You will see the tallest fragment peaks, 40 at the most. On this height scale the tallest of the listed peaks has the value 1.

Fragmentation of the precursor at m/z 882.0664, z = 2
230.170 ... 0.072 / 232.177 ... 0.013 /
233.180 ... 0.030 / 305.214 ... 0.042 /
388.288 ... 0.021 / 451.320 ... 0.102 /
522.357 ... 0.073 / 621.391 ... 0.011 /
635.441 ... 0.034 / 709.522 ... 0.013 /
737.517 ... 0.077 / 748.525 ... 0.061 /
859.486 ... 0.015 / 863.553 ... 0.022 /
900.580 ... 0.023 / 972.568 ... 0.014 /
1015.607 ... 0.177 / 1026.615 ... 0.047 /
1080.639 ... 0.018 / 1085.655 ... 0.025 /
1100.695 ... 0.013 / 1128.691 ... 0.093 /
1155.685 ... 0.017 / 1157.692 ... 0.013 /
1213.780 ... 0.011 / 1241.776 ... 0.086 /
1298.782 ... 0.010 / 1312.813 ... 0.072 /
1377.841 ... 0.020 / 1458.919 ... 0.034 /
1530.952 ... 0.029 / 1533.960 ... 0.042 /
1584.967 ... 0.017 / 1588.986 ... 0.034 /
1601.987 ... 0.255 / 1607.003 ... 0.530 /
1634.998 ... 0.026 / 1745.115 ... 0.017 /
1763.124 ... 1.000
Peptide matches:
1. (+304.21)-K(+304.21)YDIIAK(+304.21), probability 99%
Modifications: a TMTpro tag on the N-terminus, a TMTpro tag on K1 and a TMTpro tag on K7
Precursor mass error: +0.5 ppm
Cleavages seen: 6 of 6
Protein: Titin (TTN, A0A9F5I8Y1)
Protein's organism: Python bivittatus
Observed mass: 1762.118 Da
Peak assignments:
m/z 305.214: tag ion
m/z 451.320: y1
m/z 522.357: y2
m/z 621.391: b5++
m/z 635.441: y3
m/z 709.522: a1
m/z 737.517: b1
m/z 748.525: y4
m/z 863.553: y5
m/z 900.580: b2
m/z 1015.607: b3
m/z 1026.615: y6
m/z 1100.695: a4
m/z 1128.691: b4
m/z 1213.780: a5
m/z 1241.776: b5
m/z 1312.813: b6
m/z 1763.124: precursor

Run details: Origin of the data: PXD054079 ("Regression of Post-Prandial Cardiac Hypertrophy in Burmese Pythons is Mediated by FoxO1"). organism=Python bivittatus. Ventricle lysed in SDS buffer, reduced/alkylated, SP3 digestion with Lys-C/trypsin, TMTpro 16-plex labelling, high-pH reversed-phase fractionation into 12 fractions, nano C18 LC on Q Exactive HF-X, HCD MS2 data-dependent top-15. Recorded for this sample: material: heart ventricle tissue; mixed: pooled feeding timepoints (TMT multiplex). Proteins were cut into peptides with trypsin. Which instrument? Q Exactive HF-X. Fragment m/z values are singly charged equivalents where a charge could be assigned, and as recorded otherwise.